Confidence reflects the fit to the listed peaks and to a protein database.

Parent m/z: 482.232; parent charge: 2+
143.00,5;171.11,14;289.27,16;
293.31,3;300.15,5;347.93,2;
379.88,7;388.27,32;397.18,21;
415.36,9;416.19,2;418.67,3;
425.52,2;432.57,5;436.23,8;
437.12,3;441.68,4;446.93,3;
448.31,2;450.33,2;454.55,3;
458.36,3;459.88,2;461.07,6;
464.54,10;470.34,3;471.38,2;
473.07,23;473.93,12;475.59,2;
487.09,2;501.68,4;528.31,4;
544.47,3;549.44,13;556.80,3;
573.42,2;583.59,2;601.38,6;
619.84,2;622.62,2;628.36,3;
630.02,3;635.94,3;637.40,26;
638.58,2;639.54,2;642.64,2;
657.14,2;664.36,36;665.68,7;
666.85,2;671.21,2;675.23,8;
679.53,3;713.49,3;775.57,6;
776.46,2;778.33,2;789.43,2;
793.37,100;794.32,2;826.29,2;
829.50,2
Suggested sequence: AVEDLM[+15.9949]NR (high)
Modified residues: oxidation on M6 | Formula: C38H66N12O15S | Calculated mass: 962.4491 Da | Backbone bonds with an ion: 6 of 7 | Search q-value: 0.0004 | Species: Acetobacterium wieringae | Precursor neutral mass: 962.449 Da
Interpreted peaks: y2 (289.27) | y3 (436.23) | y4 (549.44) | y5 (664.36) | y6 (793.37) | b2 (171.11) | b3 (300.15) | b4 (415.36) | b5 (528.31) | b6 (675.23) | b7 (789.43) | y6-H2O 2+ (388.27) | b4-H2O or y6 2+ (397.18) | p-H2O 2+ (473.07) | b4 isotope (416.19) | y6 isotope (794.32)

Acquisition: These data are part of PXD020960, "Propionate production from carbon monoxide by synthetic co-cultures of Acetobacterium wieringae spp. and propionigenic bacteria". Species listed for the study: Acetobacterium wieringae and Anaerotignum neopropionicum DSM 3847. Digest: trypsin. Tandem mass spectra were obtained on LTQ Orbitrap by means of CID fragmentation. MS2 resolution: low (0.5 m/z tolerance).